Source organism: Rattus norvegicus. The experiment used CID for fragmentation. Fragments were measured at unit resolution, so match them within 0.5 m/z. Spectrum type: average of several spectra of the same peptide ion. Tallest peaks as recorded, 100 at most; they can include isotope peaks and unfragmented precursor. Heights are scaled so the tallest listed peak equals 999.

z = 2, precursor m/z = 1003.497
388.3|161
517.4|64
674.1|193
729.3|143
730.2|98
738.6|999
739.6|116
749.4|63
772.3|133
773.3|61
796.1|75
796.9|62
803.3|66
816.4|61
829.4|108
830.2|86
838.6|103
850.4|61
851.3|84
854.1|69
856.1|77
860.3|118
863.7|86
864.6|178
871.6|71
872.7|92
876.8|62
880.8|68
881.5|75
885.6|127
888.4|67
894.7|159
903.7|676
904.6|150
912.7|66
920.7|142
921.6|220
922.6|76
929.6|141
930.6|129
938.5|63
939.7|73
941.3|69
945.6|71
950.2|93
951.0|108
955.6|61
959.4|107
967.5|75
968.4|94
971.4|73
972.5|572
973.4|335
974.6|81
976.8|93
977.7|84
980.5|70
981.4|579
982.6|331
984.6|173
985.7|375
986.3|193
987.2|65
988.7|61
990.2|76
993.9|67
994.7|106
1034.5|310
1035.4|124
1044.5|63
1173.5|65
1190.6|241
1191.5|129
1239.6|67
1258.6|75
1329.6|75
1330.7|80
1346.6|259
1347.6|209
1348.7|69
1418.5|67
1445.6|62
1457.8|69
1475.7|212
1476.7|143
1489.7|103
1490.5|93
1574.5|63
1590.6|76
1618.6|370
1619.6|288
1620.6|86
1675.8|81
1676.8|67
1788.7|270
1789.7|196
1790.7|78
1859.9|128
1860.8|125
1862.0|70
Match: TVSQDEGVRPSTTMEGLAK
Confidence in the match: 99%
Chemical formula: C82H140N24O32S
Intensity explained: 51%
Cleavages seen: 13 of 18
Annotated peaks: 738.6 [y14²⁺], 903.7 [y17²⁺], 972.5 [b9], 1618.6 [b15], 973.4 [b9 isotope], 1034.5 [y10], 1619.6 [b15 isotope], 1788.7 [b17], 1346.6 [y13], 1190.6 [y11], 1475.7 [y14], 1347.6 [y13 isotope], 1789.7 [b17 isotope], 674.1 [y13²⁺], 388.3 [y4], 1476.7 [y14 isotope], 1191.5 [y11 isotope], 1859.9 [b18], 1860.8 [b18 isotope], 1035.4 [y10 isotope], 994.7 [parent-H2O²⁺], 838.6 [b16²⁺], 1489.7 [b14], 1490.5 [b14 isotope], 1675.8 [b16], 1330.7 [a13], 1329.6 [y13-NH3], 796.1 [y15²⁺], 1457.8 [y14-H2O], 1239.6 [b12-H2O], 1676.8 [b16 isotope], 1173.5 [y11-NH3], 517.4 [y5], 749.4 [y7], 955.6 [b9-NH3], 850.4 [y8], 816.4 [b8]